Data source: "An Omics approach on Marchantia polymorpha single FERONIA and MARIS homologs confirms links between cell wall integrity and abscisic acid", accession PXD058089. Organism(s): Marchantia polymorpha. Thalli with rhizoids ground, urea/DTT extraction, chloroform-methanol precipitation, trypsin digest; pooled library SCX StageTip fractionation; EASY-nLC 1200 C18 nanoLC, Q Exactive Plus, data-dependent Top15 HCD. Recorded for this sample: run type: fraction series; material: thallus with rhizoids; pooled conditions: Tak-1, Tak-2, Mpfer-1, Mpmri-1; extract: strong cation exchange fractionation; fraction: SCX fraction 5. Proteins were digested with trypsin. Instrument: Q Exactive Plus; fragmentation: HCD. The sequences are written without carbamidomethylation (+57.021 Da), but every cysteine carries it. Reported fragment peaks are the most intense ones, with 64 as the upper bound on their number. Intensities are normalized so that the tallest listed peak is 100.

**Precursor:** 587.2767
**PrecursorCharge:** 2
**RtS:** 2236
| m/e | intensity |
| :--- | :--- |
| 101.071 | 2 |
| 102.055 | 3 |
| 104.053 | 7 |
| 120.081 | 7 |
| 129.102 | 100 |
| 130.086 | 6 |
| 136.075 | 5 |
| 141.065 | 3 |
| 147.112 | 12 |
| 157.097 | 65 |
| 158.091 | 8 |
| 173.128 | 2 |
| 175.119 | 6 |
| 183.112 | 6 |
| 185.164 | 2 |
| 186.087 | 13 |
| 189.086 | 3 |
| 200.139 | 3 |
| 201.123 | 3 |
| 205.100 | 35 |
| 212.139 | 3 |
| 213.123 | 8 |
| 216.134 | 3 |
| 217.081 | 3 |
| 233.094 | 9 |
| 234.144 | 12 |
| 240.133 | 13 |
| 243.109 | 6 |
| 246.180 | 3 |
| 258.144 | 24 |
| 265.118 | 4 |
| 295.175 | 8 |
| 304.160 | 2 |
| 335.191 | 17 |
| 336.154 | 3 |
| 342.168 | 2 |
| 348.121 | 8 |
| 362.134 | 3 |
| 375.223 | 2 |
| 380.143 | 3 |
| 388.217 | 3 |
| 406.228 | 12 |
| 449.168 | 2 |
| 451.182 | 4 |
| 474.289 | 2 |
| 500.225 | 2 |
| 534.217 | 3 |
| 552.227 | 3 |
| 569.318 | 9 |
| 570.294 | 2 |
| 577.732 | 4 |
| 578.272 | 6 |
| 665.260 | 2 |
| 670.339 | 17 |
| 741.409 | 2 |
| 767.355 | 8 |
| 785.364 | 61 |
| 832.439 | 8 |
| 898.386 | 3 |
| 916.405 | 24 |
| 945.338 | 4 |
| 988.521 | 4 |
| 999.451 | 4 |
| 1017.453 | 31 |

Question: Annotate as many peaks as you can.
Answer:
y(1) 147.112
y(2) 234.144
y(3) 335.191
y(4) 406.228
y(6) 670.339
y(7) 785.364
y(8) 916.405
y(9) 1017.453
b(2) 157.097
b(3) 258.144
y(1)-NH3 130.086
y(2)-H2O 216.134
y(4)-H2O 388.217
y(7)-H2O 767.355
y(8)-H2O 898.386
y(9)-H2O^2 500.225
b(3)-H2O 240.133
a(2) 129.102
prec-H2O^2 578.272
int. VT-CO 173.128
int. VT-H2O 183.112
int. TS 189.086
int. VT 201.123
int. TM-CO 205.100
int. DT 217.081
int. TM 233.094
int. TY 265.118
int. TYA 336.154
int. TMD 348.121
int. DTY-H2O 362.134
int. DTY 380.143
int. TMDT 449.168
int. DTYA 451.182
immonium M 104.053
immonium Y 136.075

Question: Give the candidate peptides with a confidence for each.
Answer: GVTMDTYATSK
Estimated probability: 99%

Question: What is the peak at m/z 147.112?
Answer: m/z 147.112 represents y(1), namely the last residue (K), charge 1+.